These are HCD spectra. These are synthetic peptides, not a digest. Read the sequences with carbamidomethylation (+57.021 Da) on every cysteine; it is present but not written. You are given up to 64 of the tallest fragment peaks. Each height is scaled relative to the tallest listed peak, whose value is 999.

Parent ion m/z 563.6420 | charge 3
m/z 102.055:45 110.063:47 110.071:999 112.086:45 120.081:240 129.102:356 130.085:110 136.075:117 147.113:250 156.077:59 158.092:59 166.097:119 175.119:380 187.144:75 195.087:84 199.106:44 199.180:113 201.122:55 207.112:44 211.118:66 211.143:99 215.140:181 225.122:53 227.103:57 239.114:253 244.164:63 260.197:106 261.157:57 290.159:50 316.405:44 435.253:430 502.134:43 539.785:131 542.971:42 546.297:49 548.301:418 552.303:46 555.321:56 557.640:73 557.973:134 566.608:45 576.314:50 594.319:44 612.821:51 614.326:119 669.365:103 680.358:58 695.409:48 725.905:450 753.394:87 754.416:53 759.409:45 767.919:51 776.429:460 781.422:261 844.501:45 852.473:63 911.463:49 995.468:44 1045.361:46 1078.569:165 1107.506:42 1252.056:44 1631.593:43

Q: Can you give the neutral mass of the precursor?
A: A neutral mass of 1687.904 Da follows from (m/z − 1.00728) × 3.

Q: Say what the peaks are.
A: 175.119 y1 +R | 614.326 y4 +YYL | 435.253 y6++ +VR | 548.301 y8++ +PE | 612.821 y9++ +E | 669.365 y10++ +L | 725.905 y11++ +L | 776.429 y12++ +T | 239.114 b2 +HT | 594.319 b5 +LLE | 158.092 y1-NH3 | 852.473 y6-NH3 | 1078.569 y8-NH3 | 539.785 y8-NH3++ | 767.919 y12-NH3++ | 576.314 b5-H2O | 211.118 a2 | 557.640 parent-H2O+++ | 187.144 int. TL-CO | 199.106 int. EP-CO | 215.140 int. TL | 227.103 int. EP | 102.055 immonium E | 110.071 immonium H | 112.086 immonium R-NH3 | 136.075 immonium Y | 557.973 parent-H2O+++ iso1

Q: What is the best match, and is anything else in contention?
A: HTLLEPEVRYYLR, 0.99

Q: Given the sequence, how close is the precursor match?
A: Calculation gives m/z 563.6421, hence an error of -0.2 ppm.

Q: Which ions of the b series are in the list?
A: b2 and b5.

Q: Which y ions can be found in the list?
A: y1, y4, y6, y8, y9, y10, y11 and y12.

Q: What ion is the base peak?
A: The signal at m/z 110.071 is annotated immonium H: the immonium ion of histidine.